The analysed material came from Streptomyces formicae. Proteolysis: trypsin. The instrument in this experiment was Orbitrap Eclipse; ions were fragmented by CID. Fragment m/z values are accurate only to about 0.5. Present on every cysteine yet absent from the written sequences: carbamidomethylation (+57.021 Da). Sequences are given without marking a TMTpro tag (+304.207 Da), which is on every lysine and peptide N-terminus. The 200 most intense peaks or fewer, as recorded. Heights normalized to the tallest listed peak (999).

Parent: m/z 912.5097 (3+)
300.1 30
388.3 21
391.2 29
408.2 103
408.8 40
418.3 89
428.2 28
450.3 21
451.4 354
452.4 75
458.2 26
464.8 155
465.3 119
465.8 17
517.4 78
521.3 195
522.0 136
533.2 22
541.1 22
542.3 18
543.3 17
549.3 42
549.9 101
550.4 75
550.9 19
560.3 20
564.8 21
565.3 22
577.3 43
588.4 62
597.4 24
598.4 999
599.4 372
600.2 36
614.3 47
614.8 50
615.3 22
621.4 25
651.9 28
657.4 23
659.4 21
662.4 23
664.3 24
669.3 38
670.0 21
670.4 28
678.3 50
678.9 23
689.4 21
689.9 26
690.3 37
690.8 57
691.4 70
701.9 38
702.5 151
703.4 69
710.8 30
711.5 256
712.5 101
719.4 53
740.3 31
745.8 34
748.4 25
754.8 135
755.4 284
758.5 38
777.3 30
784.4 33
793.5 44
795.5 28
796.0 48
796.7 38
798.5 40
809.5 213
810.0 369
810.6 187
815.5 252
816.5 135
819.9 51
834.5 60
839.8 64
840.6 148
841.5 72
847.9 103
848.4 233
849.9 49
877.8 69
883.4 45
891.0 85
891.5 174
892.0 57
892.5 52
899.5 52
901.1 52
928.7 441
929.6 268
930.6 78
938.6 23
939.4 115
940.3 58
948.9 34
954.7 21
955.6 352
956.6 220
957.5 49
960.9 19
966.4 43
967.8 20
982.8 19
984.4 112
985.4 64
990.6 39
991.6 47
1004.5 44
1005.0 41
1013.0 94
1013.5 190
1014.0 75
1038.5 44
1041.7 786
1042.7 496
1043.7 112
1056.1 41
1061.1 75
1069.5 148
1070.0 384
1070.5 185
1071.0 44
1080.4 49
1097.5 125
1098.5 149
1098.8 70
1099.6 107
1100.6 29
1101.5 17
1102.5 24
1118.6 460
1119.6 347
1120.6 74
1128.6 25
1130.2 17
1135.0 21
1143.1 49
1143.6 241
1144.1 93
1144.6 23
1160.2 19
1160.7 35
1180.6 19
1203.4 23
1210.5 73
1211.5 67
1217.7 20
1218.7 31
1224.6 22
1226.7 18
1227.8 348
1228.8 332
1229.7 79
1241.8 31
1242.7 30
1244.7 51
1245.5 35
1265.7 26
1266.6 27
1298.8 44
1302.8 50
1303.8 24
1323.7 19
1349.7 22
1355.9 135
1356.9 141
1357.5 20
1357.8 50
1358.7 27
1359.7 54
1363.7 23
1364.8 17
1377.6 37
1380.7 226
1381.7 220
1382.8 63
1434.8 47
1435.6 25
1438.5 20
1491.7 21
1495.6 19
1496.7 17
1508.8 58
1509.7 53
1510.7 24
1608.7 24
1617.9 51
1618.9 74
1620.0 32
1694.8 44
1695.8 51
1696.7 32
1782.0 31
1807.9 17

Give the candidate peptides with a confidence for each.
IVANLLLGEQDFYDEIFK
Probability correct: 99%

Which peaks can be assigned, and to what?
b1 at 418.3 | y1 at 451.4 | y1 iso1 at 452.4 | b6^2 at 464.8 | b2 at 517.4 | b7^2 at 521.3 | b8^2 at 549.9 | b3 at 588.4 | y2 at 598.4 | y2 iso1 at 599.4 | b4 at 702.5 | b4 iso1 at 703.4 | y3 at 711.5 | y3 iso1 at 712.5 | y9^2 at 754.8 | b12^2 at 809.5 | b5 at 815.5 | b5 iso1 at 816.5 | y4 at 840.6 | y4 iso1 at 841.5 | y11^2 at 847.9 | b13^2 at 891.0 | b6 at 928.7 | b6 iso1 at 929.6 | y5-NH3 at 938.6 | y5 at 955.6 | y5 iso1 at 956.6 | b15^2 at 1013.0 | b7 at 1041.7 | b7 iso1 at 1042.7 | b16^2 at 1070.0 | b8 at 1098.8 | y6 at 1118.6 | y6 iso1 at 1119.6 | b17^2 at 1143.6 | b9 at 1227.8 | b9 iso1 at 1228.8 | y7 at 1265.7 | b10 at 1355.9 | b10 iso1 at 1356.9 | y8 at 1380.7 | y8 iso1 at 1381.7 | y9 at 1508.8 | y9 iso1 at 1509.7 | b12 at 1617.9 | y11 at 1694.8 | y11 iso1 at 1695.8 | y12 at 1807.9

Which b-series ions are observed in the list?
b1, b2, b3, b4, b5, b6, b7, b8, b9, b10, b12, b13, b15, b16 and b17.

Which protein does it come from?
Multifunctional 2-oxoglutarate metabolism enzyme (KY5_5413c, A0A291QFE9), residues 369 to 386.

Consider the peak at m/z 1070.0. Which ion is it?
It is b16^2 at m/z 1070.0: the first 16 residues (IVANLLLGEQDFYDEI), charge 2+.